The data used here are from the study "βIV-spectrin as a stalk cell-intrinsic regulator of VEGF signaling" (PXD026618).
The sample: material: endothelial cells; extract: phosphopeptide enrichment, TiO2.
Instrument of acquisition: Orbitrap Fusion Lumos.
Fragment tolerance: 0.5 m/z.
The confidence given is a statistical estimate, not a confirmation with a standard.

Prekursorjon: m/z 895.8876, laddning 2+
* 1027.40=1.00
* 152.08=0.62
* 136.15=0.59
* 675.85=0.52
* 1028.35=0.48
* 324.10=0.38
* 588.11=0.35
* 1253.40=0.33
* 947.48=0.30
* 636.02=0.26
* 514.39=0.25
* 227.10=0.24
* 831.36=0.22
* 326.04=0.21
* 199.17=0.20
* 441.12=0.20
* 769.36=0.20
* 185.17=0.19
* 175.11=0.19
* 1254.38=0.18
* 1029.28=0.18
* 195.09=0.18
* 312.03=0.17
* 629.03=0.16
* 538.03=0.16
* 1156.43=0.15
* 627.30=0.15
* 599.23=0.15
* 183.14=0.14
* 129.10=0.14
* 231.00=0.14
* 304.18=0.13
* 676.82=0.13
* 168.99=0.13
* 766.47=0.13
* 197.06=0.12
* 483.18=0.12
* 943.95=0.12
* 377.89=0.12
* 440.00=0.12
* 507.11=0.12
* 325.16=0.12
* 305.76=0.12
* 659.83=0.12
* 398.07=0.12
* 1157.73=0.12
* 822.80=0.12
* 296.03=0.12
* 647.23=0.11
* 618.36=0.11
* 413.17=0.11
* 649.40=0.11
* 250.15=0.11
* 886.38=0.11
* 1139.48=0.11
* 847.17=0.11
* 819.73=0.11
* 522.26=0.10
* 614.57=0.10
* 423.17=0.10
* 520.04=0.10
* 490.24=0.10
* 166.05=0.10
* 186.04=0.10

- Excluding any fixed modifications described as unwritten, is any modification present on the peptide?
  Yes (ammonia loss on the N-terminus and phosphorylation on Y10).

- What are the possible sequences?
  [Ammonia-loss]-QVDDPPEPVY[Phospho]ANVER
Certainty: very high, 99%

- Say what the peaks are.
  175.11 [y1]; 183.14 [a2]; 304.18 [y2]; 326.04 [b3]; 413.17 [a4]; 423.17 [b4-H2O]; 441.12 [b4]; 514.39 [y8++]; 520.04 [b5-H2O]; 538.03 [b5]; 588.11 [y5]; 618.36 [b6-NH3 or y10-H2O++]; 627.30 [y10++]; 675.85 [y11++]; 831.36 [y6]; 1027.40 [y8]; 1028.35 [y8 isotope]; 1139.48 [y9-NH3]; 1156.43 [y9]; 1253.40 [y10]; 1254.38 [y10 isotope]

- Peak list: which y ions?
  y1, y2, y5, y6, y8, y9, y10 and y11.

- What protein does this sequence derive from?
  Rho GTPase-activating protein 27 (Arhgap27, A2AB59), residues 218 to 232.